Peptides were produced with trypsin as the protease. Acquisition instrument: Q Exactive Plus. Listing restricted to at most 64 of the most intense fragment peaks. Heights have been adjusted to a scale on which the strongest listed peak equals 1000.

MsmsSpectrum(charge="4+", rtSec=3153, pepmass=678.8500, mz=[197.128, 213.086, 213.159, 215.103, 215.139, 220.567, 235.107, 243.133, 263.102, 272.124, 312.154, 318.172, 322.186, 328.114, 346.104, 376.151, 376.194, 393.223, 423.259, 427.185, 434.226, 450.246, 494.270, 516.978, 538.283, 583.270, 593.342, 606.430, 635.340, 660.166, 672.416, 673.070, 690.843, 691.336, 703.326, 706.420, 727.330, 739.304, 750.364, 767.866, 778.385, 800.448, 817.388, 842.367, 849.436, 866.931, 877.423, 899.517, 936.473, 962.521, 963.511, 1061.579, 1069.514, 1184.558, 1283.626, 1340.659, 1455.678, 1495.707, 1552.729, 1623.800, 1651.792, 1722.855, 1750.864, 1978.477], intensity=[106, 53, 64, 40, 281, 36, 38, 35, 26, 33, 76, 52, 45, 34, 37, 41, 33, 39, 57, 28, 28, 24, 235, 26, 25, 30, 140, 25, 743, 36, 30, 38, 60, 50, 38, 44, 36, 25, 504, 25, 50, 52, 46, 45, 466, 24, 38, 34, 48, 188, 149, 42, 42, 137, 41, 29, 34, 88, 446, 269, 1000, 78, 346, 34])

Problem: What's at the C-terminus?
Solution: It is lysine (K).

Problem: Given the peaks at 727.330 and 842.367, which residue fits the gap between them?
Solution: The peaks are 115.037 apart, matching aspartate (D) with residue mass 115.027.

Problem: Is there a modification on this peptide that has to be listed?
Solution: The answer is no.

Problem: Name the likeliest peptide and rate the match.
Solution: DFVDHLDKVDPVDGVVLVDPDYLK
Reliability: 99%

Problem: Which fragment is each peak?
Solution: internal PV 197.128, internal DP 213.086, internal VL 213.159, internal VD 215.103, a2 235.107, b2 263.102, internal VDG 272.124, internal VDP 312.154, y5^2+ 318.172, internal DPD 328.114, internal PDY 376.151, y3 423.259, internal DPVD 427.185, internal HLDK 494.270, y4 538.283, y5 635.340, b12^2+ 690.843, b6 727.330, y6 750.364, b14-H2O^2+ 767.866, b15-H2O^2+ 817.388, b7 842.367, y7 849.436, b16-H2O^2+ 866.931, y8 962.521, y9 1061.579, b9 1069.514, b10 1184.558, b23^2+ 1283.626, b13 1495.707, b14 1552.729, a15 1623.800, b15 1651.792, b16 1750.864

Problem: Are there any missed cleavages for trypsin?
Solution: No cut occurred after K8, so the count is 1.

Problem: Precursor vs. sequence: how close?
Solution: The expected m/z is 678.8496, making the error +0.5 ppm.

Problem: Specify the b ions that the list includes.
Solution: b2, b6, b7, b9, b10, b12, b13, b14, b15, b16 and b23.